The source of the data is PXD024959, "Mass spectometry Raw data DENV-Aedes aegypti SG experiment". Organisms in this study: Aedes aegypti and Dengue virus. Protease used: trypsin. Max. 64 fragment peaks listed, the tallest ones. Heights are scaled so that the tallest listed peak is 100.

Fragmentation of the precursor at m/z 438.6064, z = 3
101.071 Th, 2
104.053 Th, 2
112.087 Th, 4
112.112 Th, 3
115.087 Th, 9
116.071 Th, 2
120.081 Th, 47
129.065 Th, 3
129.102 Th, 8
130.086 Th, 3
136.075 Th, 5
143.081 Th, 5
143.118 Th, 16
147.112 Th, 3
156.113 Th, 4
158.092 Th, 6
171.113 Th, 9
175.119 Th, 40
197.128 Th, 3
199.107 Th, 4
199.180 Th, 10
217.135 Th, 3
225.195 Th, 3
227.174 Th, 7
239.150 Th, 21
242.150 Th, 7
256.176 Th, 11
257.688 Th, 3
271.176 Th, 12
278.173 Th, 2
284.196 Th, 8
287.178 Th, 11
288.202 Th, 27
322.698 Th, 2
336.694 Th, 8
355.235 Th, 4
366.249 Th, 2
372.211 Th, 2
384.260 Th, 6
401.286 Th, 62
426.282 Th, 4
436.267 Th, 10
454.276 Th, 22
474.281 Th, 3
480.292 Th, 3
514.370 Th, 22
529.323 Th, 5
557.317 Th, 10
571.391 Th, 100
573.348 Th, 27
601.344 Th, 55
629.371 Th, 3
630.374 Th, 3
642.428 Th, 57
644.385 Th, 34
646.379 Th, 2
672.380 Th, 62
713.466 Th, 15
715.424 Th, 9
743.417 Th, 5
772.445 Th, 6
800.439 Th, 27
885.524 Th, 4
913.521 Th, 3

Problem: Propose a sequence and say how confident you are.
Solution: VRPTFAAGLLLR (confident)

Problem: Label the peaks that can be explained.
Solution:
175.119	y1
288.202	y2
401.286	y3
514.370	y4
257.688	y4^2
571.391	y5
642.428	y6
713.466	y7
256.176	b2
454.276	b4
601.344	b5
672.380	b6
336.694	b6^2
743.417	b7
372.211	b7^2
800.439	b8
913.521	b9
158.092	y1-NH3
271.176	y2-NH3
384.260	y3-NH3
239.150	b2-NH3
120.081	b2-NH3^2
436.267	b4-H2O
426.282	a4
573.348	a5
644.385	a6
715.424	a7
772.445	a8
885.524	a9
101.071	internal-AG-CO
115.087	internal-AA-CO
129.065	internal-AG
143.081	internal-AA
143.118	internal-GL-CO
171.113	internal-GL
199.107	internal-PT
199.180	internal-LL-CO
227.174	internal-LL
242.150	internal-AGL
284.196	internal-GLL
355.235	internal-AGLL
112.087	imm(R-NH3)

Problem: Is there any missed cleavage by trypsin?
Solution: No.

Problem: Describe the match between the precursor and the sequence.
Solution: Error -0.4 ppm vs. calculated m/z 438.6066.